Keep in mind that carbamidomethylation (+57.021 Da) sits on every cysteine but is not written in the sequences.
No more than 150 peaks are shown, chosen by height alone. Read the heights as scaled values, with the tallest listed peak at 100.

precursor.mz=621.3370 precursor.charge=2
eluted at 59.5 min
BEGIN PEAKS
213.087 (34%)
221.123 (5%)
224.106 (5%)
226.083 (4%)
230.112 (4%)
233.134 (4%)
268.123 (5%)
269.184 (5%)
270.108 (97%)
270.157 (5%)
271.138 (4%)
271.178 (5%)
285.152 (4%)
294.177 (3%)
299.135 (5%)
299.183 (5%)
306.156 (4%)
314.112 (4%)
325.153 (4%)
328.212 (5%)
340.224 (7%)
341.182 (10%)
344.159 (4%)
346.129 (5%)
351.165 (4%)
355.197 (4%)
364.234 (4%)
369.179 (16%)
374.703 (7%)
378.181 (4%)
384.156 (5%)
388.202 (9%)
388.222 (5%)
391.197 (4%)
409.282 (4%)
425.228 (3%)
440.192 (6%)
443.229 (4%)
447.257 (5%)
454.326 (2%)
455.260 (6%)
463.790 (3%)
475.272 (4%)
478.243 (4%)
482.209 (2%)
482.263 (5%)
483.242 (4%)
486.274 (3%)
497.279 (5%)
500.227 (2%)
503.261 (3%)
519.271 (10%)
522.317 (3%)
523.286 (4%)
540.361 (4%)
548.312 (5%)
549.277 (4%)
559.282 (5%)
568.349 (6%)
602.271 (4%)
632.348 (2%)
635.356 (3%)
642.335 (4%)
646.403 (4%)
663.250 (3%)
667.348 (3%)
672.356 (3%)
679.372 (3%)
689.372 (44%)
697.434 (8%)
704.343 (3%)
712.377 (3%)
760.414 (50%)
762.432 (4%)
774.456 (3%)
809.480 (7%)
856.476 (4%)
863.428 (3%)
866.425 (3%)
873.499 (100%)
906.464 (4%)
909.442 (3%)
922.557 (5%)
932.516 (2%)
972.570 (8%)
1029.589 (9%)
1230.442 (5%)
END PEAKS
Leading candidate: DPLRSVPCGLK
Match confidence: 65%
Other possibilities: -
Neutral mass: 1240.659 Da
Matched peaks: b_2 at 213.087; b_5(2+) at 285.152; b_7-NH3(2+) at 374.703; b_4 at 482.263; y_7 at 760.414; y_9 at 1029.589

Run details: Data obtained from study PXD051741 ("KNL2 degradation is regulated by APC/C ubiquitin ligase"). Species: Arabidopsis thaliana. Sample details: extract: IgG bead affinity purification, in-gel tryptic digest. Proteins were digested with trypsin. Mass spectrometer used: maXis.